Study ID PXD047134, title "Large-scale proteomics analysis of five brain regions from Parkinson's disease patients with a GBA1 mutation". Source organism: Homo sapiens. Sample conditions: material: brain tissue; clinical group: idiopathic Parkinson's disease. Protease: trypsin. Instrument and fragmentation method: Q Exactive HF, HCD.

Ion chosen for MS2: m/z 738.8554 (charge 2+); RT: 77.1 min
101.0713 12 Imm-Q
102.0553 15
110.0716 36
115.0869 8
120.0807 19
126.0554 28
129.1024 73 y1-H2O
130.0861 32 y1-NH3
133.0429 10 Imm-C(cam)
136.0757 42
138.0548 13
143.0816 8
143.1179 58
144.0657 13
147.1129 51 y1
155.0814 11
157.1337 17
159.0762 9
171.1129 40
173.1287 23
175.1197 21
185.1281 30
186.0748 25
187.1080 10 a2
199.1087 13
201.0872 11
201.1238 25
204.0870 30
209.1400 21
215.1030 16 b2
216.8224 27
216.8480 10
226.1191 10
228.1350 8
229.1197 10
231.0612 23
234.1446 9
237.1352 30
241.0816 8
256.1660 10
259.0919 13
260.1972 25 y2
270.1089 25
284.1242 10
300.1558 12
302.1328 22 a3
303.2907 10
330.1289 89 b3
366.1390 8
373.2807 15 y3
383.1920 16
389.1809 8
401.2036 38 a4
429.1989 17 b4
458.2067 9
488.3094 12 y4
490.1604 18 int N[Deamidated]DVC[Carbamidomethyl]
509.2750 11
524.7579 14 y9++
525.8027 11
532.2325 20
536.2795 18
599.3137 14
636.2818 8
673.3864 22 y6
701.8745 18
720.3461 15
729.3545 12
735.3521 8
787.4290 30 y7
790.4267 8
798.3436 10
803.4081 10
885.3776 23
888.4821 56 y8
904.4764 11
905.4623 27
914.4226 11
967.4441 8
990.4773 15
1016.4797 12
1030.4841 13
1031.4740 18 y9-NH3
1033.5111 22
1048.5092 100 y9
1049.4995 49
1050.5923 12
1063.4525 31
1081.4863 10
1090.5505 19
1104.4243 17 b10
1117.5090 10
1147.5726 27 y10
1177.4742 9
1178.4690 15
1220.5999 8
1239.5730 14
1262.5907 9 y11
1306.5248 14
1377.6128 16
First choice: VN[Deamidated]DVC[Carbamidomethyl]TNGQDLIK
Estimated probability: 99%
Modified residues: deamidation on N2 and carbamidomethylation on C5
Elemental formula: C60H101N17O24S
Calculated mass: 1475.6926 Da
Mass error: +2.5 ppm
Backbone bonds with an ion: 10 of 12
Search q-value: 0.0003
Protein: Spectrin alpha chain, non-erythrocytic 1 (SPTAN1, Q13813)
Location: 1926-1938
Organism: Homo sapiens
Measured neutral mass: 1475.696 Da
Stretches of unproven order: V1-N2, G8-Q9